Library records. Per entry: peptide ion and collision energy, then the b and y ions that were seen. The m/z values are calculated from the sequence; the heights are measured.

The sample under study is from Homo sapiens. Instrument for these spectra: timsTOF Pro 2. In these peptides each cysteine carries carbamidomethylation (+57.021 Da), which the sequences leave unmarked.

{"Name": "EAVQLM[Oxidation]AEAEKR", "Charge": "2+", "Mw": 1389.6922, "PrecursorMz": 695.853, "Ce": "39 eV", "mz": [1091.551, 850.409, 688.333, 503.294, 703.373, 1088.493, 963.493, 303.214, 541.298, 300.155, 428.214, 1190.620, 632.336, 432.257, 759.371, 888.413], "rel": [100, 83, 72, 71, 61, 60, 55, 53, 51, 47, 43, 38, 36, 21, 18, 13], "ann": ["y9", "y7", "b6", "y4", "y6", "b10", "y8", "y2", "b5", "b3", "b4", "y10", "y5", "y3", "b7", "b8"]}

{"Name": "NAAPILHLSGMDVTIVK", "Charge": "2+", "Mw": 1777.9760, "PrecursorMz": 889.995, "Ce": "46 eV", "mz": [559.381, 674.408, 717.404, 1533.809, 1199.645, 974.542, 580.345, 1062.586, 1522.866, 467.261, 1220.609, 917.520, 1105.582, 1420.725, 1593.903, 460.313, 862.470, 830.488, 949.502], "rel": [100, 88, 81, 77, 73, 68, 62, 59, 59, 53, 53, 46, 45, 44, 37, 27, 25, 23, 23], "ann": ["y5", "y6", "b7", "b15", "y11", "b10", "b6", "y10", "y14", "b5", "b12", "b9", "b11", "b14", "y15", "y4", "y8", "b8", "y9"]}

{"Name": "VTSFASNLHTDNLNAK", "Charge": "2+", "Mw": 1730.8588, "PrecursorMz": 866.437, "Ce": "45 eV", "mz": [775.394, 1297.650, 1287.596, 1025.537, 820.420, 912.453, 1058.526, 957.479], "rel": [100, 85, 81, 75, 68, 56, 31, 16], "ann": ["y7", "y12", "b12", "y9", "b8", "y8", "b10", "b9"]}

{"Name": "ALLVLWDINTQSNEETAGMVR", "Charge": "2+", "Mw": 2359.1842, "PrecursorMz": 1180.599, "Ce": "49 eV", "mz": [533.286, 634.334, 892.419, 811.471, 397.281, 462.249, 274.187, 1267.704, 510.365, 1093.494, 1322.600, 1549.728, 1006.462, 924.555, 1221.553, 1664.754, 1038.598, 696.444, 763.377, 1436.643, 1139.646], "rel": [100, 91, 89, 88, 82, 82, 78, 67, 66, 63, 63, 58, 53, 51, 49, 46, 33, 24, 23, 11, 10], "ann": ["y5", "y6", "y8", "b7", "b4", "y4", "y2", "b11", "b5", "y10", "y12", "y14", "y9", "b8", "y11", "y15", "b9", "b6", "y7", "y13", "b10"]}

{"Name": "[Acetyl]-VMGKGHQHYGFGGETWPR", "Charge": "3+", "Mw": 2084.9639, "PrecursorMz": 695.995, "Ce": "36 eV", "mz": [699.822, 814.867, 814.871, 458.251, 949.453, 652.324, 1398.637], "rel": [100, 76, 75, 67, 59, 57, 28], "ann": ["b13++", "b15++", "y14++", "y3", "y8", "b6", "b13"]}

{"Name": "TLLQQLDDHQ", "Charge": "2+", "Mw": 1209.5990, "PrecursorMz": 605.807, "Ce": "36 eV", "mz": [514.189, 627.273, 996.474, 755.332, 883.390, 399.162], "rel": [100, 69, 52, 31, 26, 22], "ann": ["y4", "y5", "y8", "y6", "y7", "y3"]}

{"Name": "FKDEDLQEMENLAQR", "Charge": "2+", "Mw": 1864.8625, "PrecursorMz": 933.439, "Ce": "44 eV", "mz": [601.342, 730.384, 1231.610, 876.410, 1118.526, 1136.493, 1379.578, 748.351, 1005.452, 1265.535, 520.240, 1475.679, 1590.706], "rel": [100, 52, 50, 43, 43, 41, 41, 38, 32, 19, 16, 14, 12], "ann": ["y5", "y6", "y10", "b7", "y9", "b9", "b11", "b6", "b8", "b10", "b4", "y12", "y13"]}

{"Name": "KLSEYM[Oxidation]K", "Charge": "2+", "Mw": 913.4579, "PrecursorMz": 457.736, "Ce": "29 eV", "mz": [673.286, 294.148, 457.212, 586.254, 621.324, 786.370, 768.360], "rel": [100, 86, 62, 56, 55, 38, 9], "ann": ["y5", "y2", "y3", "y4", "b5", "y6", "b6"]}

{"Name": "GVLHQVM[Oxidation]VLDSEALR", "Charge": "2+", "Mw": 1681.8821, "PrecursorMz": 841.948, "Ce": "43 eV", "mz": [535.299, 1108.582, 270.181, 634.367, 880.471, 1148.598, 288.203, 407.240, 1049.530, 781.403, 803.426, 359.240, 690.342, 993.555, 1276.657, 1195.614, 902.494, 575.315], "rel": [100, 98, 81, 64, 58, 56, 55, 54, 54, 44, 44, 42, 42, 39, 35, 34, 32, 8], "ann": ["b5", "b10", "b3", "b6", "b8", "y10", "y2", "b4", "y9", "b7", "y7", "y3", "y6", "b9", "y11", "b11", "y8", "y5"]}

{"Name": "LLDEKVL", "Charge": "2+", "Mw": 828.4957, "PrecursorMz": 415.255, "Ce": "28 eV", "mz": [603.335, 716.419, 227.175, 698.408, 599.340, 342.202], "rel": [100, 92, 41, 30, 27, 20], "ann": ["y5", "y6", "b2", "b6", "b5", "b3"]}

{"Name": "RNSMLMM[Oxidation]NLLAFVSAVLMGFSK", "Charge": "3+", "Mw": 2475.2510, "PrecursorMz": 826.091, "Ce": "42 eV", "mz": [497.717, 610.801, 682.359, 939.497, 438.235, 554.259, 852.465, 1256.671, 1220.595, 1107.511, 1185.634, 1038.565, 781.428, 880.384, 994.427, 569.275, 1291.632, 733.348], "rel": [100, 94, 91, 79, 75, 75, 72, 56, 53, 50, 49, 40, 39, 37, 36, 30, 28, 22], "ann": ["b8++", "b10++", "y6", "y9", "y4", "b9++", "y8", "y12", "b10", "b9", "y11", "y10", "y7", "b7", "b8", "y5", "b11", "b6"]}

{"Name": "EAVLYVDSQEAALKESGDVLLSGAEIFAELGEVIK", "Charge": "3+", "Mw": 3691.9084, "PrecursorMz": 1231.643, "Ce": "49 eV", "mz": [413.239, 359.265, 787.456, 1344.721, 1517.785, 1247.688, 1453.737, 1697.387], "rel": [100, 84, 81, 78, 67, 55, 51, 51], "ann": ["b4", "y3", "y7", "y26++", "b14", "y11", "b28++", "y32++"]}

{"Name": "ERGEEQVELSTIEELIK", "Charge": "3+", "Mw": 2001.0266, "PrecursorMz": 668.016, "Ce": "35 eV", "mz": [932.530, 260.197, 414.696, 858.949, 535.759, 365.162, 729.316, 601.258, 744.450, 828.385, 845.498, 957.427, 1045.614, 750.862, 1174.656, 1070.511], "rel": [100, 88, 82, 80, 77, 69, 62, 60, 55, 45, 42, 40, 23, 18, 17, 7], "ann": ["y8", "y2", "b7++", "y15++", "b9++", "b6++", "b6", "b5", "y6", "b7", "y7", "b8", "y9", "b13++", "y10", "b9"]}